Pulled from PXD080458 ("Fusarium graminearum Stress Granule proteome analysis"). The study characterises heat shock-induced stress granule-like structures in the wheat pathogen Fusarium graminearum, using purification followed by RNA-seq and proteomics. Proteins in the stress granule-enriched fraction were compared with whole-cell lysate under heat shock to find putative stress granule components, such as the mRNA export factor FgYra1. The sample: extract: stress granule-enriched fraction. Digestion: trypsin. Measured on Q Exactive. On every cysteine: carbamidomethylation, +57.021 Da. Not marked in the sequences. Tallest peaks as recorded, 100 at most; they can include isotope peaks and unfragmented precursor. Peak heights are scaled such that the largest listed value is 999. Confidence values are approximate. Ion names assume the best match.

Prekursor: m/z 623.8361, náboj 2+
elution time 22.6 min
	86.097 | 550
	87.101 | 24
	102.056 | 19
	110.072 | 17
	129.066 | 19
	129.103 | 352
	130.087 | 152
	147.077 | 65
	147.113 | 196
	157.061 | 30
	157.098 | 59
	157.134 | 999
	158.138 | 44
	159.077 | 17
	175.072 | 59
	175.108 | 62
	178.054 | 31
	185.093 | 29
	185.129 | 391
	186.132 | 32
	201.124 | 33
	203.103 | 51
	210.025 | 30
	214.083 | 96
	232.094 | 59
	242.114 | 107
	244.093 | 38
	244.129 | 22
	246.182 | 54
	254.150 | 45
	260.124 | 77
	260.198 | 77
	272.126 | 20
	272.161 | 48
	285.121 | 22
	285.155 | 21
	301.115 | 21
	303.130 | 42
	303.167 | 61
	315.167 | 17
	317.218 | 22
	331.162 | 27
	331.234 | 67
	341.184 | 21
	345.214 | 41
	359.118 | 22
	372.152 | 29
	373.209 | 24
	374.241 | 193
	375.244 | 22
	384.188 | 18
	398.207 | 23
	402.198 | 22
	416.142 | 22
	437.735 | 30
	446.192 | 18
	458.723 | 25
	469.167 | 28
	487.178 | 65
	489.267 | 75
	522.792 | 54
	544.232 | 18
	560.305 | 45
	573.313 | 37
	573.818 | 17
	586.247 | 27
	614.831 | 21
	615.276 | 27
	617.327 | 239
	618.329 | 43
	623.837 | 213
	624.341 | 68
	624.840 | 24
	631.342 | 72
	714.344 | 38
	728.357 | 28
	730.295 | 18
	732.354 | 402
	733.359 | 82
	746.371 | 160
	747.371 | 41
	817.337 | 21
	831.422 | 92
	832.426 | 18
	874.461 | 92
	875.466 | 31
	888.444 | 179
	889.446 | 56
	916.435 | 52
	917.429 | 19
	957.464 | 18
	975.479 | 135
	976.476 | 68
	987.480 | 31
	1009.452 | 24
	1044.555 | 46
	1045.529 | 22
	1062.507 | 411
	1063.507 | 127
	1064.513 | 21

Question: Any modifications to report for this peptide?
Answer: Yes, the peptide bears deamidation on N6.

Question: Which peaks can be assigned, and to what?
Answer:
147.113,y(1) +K
260.198,y(2) +L
331.234,y(3) +A
560.305,y(5) +ND
631.342,y(6) +A
746.371,y(7) +N[+0.9840]
874.461,y(8) +K
437.735,y(8)++
522.792,y(10)++ +GL
573.313,y(11)++ +T
203.103,b(2) +TT
260.124,b(3) +G
373.209,b(4) +L
916.435,b(9)
458.723,b(9)++
987.480,b(10) +A
129.103,y(1)-H2O
130.087,y(1)-NH3
728.357,y(7)-H2O
185.093,b(2)-H2O
242.114,b(3)-H2O
175.108,a(2)
345.214,a(4)
888.444,a(9)
614.831,p-H2O++
623.837,p++
254.150,internal TGL-H2O
272.161,internal TGL
301.115,internal N[+0.9840]AN
315.167,internal KN[+0.9840]A
372.152,internal ANDA
416.142,internal N[+0.9840]AND
86.097,L/I immonium
87.101,L/I immonium isotope
573.818,y(11)++ isotope
624.341,p++ isotope
624.840,p++ 2nd isotope
747.371,y(7) isotope
875.466,y(8) isotope
889.446,a(9) isotope

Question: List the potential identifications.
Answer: TTGLKN[+0.9840]ANDALK [high]

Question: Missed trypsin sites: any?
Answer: Yes, 1; the enzyme did not cut after K5.